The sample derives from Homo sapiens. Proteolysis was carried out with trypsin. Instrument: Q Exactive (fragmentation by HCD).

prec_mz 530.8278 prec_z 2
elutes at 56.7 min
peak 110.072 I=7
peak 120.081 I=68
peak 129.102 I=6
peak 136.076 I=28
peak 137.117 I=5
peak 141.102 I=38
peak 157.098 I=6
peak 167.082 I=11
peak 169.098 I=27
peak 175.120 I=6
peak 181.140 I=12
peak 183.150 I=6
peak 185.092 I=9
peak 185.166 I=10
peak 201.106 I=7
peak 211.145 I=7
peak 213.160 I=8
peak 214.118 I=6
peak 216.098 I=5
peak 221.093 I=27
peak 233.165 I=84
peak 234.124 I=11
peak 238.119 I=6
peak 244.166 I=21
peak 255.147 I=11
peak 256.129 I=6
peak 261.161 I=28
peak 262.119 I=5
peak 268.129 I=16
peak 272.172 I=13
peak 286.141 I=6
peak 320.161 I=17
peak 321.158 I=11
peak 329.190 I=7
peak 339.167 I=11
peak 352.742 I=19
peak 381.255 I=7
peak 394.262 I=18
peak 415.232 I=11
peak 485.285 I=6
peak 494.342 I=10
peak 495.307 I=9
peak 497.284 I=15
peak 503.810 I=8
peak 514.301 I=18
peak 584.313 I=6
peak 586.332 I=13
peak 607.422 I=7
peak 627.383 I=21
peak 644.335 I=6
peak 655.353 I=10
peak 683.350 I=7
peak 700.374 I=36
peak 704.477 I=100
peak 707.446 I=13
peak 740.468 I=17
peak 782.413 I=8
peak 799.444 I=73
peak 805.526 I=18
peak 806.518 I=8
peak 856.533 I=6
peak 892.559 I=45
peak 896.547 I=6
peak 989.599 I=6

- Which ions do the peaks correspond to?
  - a2, 141.102
- b2, 169.098
- y1, 181.140
- b3-H2O, 238.119
- b3, 256.129
- internal PST-H2O, 268.129
- internal PST, 286.141
- b4-H2O, 339.167
- y6²⁺, 352.742
- y3, 381.255
- y7-H2O²⁺, 394.262
- y4, 494.342
- y9²⁺, 495.307
- y5, 607.422
- y6, 704.477
- y7, 805.526
- y8, 892.559
- y9, 989.599

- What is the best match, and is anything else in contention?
  APSTPLLTVR(+6), 99%

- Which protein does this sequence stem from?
  Eukaryotic translation initiation factor 2A (EIF2A, Q9BY44), residues 2 to 11.

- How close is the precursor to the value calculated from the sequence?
  The error is +2.5 ppm relative to the theoretical m/z of 530.8265.

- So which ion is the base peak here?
  The peak at m/z 704.477 is assigned to y6, which represents the last 6 residues (PLLTVR), charge 1+.